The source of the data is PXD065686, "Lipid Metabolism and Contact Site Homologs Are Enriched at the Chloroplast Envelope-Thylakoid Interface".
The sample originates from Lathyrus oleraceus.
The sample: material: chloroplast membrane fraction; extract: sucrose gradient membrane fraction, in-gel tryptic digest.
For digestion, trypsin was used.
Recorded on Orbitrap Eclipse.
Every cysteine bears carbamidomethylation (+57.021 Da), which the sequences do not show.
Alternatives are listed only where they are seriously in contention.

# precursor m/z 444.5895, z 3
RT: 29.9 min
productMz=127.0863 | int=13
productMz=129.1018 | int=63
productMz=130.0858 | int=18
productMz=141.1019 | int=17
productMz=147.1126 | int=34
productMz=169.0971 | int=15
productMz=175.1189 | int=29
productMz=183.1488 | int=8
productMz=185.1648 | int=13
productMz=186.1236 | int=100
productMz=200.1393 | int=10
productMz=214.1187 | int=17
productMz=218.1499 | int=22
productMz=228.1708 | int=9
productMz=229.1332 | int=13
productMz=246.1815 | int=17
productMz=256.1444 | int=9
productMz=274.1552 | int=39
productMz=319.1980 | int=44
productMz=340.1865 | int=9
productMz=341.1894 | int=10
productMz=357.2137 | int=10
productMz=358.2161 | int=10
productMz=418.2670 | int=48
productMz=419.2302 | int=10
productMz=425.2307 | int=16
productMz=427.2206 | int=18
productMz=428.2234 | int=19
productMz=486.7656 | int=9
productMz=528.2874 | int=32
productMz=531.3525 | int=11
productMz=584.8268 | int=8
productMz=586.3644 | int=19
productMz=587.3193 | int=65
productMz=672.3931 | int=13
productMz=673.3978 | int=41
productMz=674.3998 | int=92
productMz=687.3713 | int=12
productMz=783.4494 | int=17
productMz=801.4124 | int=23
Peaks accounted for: 129.10 -> y1-18; 130.09 -> y1-17; 147.11 -> y1; 200.14 -> y2-18; 218.15 -> y2; 228.17 -> b2; 319.20 -> y3; 418.27 -> y4; 531.35 -> y5; 687.37 -> b7; 801.41 -> b8
Peptide: VKIGSSDNIVTAK
Chance of being right: 99%
Lower-ranked matches: none in contention
PTMs: none
Chemical formula: C57H102N16O20
Calculated mass: 1330.7456 Da
Matched intensity: 30%
Cleavages seen: 7 of 12
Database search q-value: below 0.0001
Protein: dihydrolipoyl dehydrogenase (KIW84_040884, A0A9D4X8H0)
Residues: 203-215
Order taken from the database: V1-K2, I3-D7